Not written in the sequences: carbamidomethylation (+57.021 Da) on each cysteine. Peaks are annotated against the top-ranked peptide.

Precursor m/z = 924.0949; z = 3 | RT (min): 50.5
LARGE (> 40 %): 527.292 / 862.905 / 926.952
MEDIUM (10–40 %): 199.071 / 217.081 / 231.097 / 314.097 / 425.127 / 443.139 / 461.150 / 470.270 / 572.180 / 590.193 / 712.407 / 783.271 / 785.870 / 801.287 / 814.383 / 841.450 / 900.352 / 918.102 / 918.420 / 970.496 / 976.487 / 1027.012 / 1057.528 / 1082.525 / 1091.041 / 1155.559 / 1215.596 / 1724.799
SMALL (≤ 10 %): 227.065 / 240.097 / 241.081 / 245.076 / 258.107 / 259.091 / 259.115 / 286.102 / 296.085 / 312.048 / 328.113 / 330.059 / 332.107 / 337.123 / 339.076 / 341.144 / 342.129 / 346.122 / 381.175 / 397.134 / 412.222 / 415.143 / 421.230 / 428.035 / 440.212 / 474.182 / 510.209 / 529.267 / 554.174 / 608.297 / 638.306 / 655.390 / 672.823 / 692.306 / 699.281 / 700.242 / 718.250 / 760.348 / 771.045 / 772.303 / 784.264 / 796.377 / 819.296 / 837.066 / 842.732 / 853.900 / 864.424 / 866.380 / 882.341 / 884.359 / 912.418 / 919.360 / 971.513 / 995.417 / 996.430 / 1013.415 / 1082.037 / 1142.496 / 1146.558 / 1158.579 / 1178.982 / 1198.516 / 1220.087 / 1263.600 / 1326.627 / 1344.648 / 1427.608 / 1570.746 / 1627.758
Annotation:
862.91	y17++
527.29	y5
926.95	y18++
918.42	parent-NH3+++
712.41	y7
1724.80	y17
1027.01	y20++
470.27	y4
231.10	internal-EE-CO
1215.60	y12
1057.53	y10
841.45	y8
918.10	parent-H2O+++
801.29	b7-H2O
443.14	b4-H2O
976.49	y19++
217.08	a2
1091.04	y21++
1082.53	y21-NH3++
314.10	b3-H2O
1155.56	y22++
900.35	b8-H2O
970.50	y9
814.38	y16++
590.19	b5
572.18	b5-H2O
785.87	y15++
461.15	b4
245.08	b2
853.90	y17-H2O++
346.12	internal-SEE
608.30	y12++
819.30	b7
842.73	y24+++
332.11	b3
1344.65	y13
718.25	b6
1158.58	y11
227.07	b2-H2O
655.39	y6
258.11	internal-EQ
381.18	internal-PGPE
672.82	y13++
529.27	y10++
259.09	internal-EE
328.11	internal-SEE-H2O
241.08	internal-EE-H2O
700.24	b6-H2O
1146.56	y22-H2O++
1082.04	y21-H2O++
1263.60	y24++
1220.09	y23++
412.22	y8-H2O++
474.18	internal-SEEQ
1627.76	y16
421.23	y8++
1142.50	b22-NH3++
1326.63	y13-H2O
1570.75	y15
240.10	internal-EQ-H2O
Match: EDSEEQTVKPGPEEGTSEEGKGPPTR, confident, 99%
PTMs: none
Chemical formula: C113H180N32O49
Calculated mass: 2769.2577 Da
Error: +1.9 ppm
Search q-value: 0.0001
Residues whose order the peaks leave open: E1-D2, P12-E13, P23-R26

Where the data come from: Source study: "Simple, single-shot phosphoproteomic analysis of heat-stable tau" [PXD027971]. Species in the dataset: Macaca mulatta and Rattus norvegicus. Digestion protease: trypsin. Run on Q Exactive.